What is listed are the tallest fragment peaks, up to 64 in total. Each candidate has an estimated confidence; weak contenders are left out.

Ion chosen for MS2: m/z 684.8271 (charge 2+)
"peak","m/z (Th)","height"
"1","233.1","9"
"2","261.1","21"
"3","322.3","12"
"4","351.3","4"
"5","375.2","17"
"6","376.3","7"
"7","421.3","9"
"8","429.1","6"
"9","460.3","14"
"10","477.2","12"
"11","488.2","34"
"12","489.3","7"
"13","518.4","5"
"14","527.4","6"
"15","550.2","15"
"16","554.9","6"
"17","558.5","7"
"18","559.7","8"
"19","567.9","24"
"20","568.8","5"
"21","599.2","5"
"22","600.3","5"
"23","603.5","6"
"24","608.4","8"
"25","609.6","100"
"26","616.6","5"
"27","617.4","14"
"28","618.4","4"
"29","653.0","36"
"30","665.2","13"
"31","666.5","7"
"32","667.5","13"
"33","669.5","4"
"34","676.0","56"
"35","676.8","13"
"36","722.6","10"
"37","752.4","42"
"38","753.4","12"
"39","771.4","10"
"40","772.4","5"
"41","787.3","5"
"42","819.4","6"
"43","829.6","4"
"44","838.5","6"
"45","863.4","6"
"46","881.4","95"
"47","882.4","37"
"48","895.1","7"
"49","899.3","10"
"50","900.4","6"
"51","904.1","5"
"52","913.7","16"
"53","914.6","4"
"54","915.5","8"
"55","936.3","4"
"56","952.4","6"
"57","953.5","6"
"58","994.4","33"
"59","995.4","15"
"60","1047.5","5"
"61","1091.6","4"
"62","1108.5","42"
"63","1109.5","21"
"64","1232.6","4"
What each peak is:
mz,ion
322.3,y2
421.3,y3
550.2,y4
665.2,y5
752.4,y6
881.4,y7
994.4,y8
1108.5,y9
554.9,y9++
261.1,b2
375.2,b3
488.2,b4
617.4,b5
819.4,b7
1047.5,b9
863.4,y7-H2O
1091.6,y9-NH3
600.3,b5-NH3
233.1,a2
460.3,a4
676.0,parent-H2O++
489.3,b4 13C
618.4,b5 13C
753.4,y6 13C
882.4,y7 13C
995.4,y8 13C
1109.5,y9 13C
Peptide candidates: {"M[Oxidation]LNIESDEVFR": 0.99}
Molecular formula: C58H93N15O21S
Precursor error: +0.4 ppm
Explained intensity: 58%
Backbone bonds with an ion: 8 of 10
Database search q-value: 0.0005
Observed mass: 1367.640 Da
Order not shown by the fragments: M1-L2, F10-R11

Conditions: Species in the dataset: Bathymodiolus thermophilus and Bathymodiolus azoricus. Sample conditions: material: gill tissue. Proteolysis was carried out with trypsin. Fragments were measured at unit resolution, so match them within 0.5 m/z.